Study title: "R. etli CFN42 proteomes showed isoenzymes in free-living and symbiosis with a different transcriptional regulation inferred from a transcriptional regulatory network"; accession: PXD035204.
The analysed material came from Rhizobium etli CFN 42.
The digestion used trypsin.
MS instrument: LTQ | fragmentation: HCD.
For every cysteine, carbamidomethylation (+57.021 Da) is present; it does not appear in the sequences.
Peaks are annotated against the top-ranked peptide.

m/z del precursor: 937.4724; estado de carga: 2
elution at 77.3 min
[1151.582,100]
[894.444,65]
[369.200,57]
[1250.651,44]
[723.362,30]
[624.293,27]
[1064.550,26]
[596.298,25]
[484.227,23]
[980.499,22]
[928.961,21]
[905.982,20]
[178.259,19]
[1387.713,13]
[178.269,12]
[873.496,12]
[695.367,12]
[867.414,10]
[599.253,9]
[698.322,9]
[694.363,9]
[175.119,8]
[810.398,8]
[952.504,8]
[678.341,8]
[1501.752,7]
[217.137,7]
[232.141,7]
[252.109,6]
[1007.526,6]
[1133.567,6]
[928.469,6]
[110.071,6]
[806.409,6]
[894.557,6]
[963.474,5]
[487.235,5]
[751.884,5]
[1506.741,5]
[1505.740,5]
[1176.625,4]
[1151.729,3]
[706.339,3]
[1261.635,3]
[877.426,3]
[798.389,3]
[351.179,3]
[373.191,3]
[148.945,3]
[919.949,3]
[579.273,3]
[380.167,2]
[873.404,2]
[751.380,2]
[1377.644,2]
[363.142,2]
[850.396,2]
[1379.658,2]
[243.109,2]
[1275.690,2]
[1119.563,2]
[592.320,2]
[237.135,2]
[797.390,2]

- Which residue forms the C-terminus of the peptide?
  Arginine, R.

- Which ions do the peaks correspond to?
  H immonium = 110.071; y1 = 175.119; a2 = 217.137; y2 = 232.141; HV internal = 237.135; QN internal = 243.109; NH internal = 252.109; NHV internal = 351.179; y3 = 369.200; b3 = 373.191; QNH internal = 380.167; y4 = 484.227; b4 = 487.235; a5 = 596.298; y5 = 599.253; b5 = 624.293; y13(2+) = 694.363; a6 = 695.367; y6 = 698.322; b6-NH3 = 706.339; b6 = 723.362; y14(2+) = 751.380; y7 = 797.390; y15-H2O(2+) = 806.409; b7 = 810.398; b8-NH3 = 850.396; b8 = 867.414; y8-NH3 = 877.426; y8 = 894.444; p-H2O(2+) = 928.469; p-NH3(2+) = 928.961; a9 = 952.504; b9-NH3 = 963.474; b9 = 980.499; y9 = 1007.526; y10 = 1064.550; y11-H2O = 1133.567; y11 = 1151.582; b11 = 1176.625; y12 = 1250.651; b12 = 1275.690; y13 = 1387.713; y14 = 1501.752; b14 = 1505.740; b14 M+1 = 1506.741

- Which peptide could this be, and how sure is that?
  - MLQNHVSGLPVVDDHGR: very high